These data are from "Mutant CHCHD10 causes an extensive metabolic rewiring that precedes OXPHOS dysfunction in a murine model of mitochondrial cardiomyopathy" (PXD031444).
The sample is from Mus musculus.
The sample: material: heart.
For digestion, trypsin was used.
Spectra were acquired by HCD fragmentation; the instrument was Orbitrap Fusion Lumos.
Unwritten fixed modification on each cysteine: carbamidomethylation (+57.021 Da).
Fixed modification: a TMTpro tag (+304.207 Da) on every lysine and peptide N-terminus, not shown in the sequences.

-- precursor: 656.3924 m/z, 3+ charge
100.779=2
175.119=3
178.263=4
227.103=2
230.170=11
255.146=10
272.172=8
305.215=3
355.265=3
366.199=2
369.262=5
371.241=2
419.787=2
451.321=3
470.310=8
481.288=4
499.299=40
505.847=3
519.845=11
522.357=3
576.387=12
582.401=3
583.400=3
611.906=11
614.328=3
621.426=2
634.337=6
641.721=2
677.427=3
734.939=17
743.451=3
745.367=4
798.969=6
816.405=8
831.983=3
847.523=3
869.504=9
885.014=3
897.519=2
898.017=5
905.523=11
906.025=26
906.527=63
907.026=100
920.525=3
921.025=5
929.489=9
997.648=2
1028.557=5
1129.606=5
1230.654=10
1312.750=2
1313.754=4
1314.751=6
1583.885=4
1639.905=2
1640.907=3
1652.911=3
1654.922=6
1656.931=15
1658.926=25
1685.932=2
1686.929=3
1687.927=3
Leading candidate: KTTVLAMDQVPR (99%)
Modifications: only the fixed ones; Mass error: +1.2 ppm; Intensity explained: 34%; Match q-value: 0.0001; Precursor neutral mass: 1966.155 Da
Matched peaks: 175.119 = y1, 272.172 = y2, 371.241 = y3, 499.299 = y4, 614.328 = y5, 745.367 = y6, 816.405 = y7, 929.489 = y8, 1028.557 = y9, 1129.606 = y10, 1230.654 = y11, 369.262 = b1++, 419.787 = b2++, 470.310 = b3++, 519.845 = b4++, 576.387 = b5++, 611.906 = b6++, 677.427 = b7++, 734.939 = b8++, 798.969 = b9++, 255.146 = y2-NH3, 481.288 = y4-H2O, 305.215 = intact tag